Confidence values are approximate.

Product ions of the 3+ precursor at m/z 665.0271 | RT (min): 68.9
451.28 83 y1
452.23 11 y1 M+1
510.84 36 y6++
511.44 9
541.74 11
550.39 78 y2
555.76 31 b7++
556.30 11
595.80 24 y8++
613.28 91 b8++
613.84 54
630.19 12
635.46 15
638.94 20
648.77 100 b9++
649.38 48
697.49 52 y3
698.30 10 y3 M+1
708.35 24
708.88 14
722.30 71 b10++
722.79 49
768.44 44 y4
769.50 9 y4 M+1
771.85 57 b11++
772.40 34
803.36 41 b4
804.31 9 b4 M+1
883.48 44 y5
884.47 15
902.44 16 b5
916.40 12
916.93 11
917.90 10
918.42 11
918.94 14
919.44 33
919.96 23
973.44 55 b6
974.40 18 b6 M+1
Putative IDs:
* [TMTpro]-YGYDVAHDAFVK[TMTpro]	99%
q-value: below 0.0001
Protein's organism: Streptomyces formicae
Order not fixed by the main ion series: Y1-D4

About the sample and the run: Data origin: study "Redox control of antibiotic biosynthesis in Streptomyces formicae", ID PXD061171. Material from Streptomyces formicae was analysed. Sample details: material: whole-cell biomass; medium: SFM agar; time: 5 days growth. The proteins were cleaved with trypsin. Instrument: Orbitrap Eclipse, CID. Fragments were measured at unit resolution, so match them within 0.5 m/z.